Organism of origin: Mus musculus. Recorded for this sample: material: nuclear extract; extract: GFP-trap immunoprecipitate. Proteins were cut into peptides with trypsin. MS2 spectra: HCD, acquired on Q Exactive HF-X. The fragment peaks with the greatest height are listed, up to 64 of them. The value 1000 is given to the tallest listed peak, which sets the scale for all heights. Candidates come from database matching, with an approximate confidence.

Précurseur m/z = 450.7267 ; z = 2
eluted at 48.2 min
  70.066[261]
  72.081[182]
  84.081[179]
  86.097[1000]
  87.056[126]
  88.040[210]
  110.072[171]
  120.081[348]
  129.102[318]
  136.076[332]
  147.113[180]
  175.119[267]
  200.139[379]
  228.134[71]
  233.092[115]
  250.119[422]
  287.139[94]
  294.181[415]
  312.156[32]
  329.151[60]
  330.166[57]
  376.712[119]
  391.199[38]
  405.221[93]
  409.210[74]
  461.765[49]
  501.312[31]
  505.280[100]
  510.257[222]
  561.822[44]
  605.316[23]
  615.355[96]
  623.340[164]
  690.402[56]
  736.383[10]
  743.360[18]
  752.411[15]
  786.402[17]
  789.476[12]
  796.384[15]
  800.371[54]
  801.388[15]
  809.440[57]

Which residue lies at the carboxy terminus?
Lysine, i.e. K.

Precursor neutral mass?
899.439 Da [(m/z − 1.00728) × 2].

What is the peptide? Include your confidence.
NYLTDFK
How sure: almost certain

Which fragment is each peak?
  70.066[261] n/a
  72.081[182] n/a
  84.081[179] immonium K-NH3
  86.097[1000] immonium L/I
  87.056[126] a1
  88.040[210] immonium D
  110.072[171] n/a
  120.081[348] immonium F
  129.102[318] y1-H2O
  136.076[332] immonium Y
  147.113[180] y1
  175.119[267] n/a
  200.139[379] n/a
  228.134[71] n/a
  233.092[115] n/a
  250.119[422] a2
  287.139[94] n/a
  294.181[415] y2
  312.156[32] internal LTD-H2O
  329.151[60] n/a
  330.166[57] internal LTD
  376.712[119] n/a
  391.199[38] b3
  405.221[93] n/a
  409.210[74] y3
  461.765[49] n/a
  501.312[31] n/a
  505.280[100] n/a
  510.257[222] y4
  561.822[44] n/a
  605.316[23] n/a
  615.355[96] n/a
  623.340[164] y5
  690.402[56] n/a
  736.383[10] n/a
  743.360[18] n/a
  752.411[15] n/a
  786.402[17] y6
  789.476[12] n/a
  796.384[15] n/a
  800.371[54] n/a
  801.388[15] n/a
  809.440[57] n/a
Probable second peptide in the scan: NLLSLGHNNIVR, charge 3, m/z 450.59; its peaks: 175.119 y1; 228.134 b2; 501.312 y4; 615.355 y5; 752.411 y6; 809.440 y7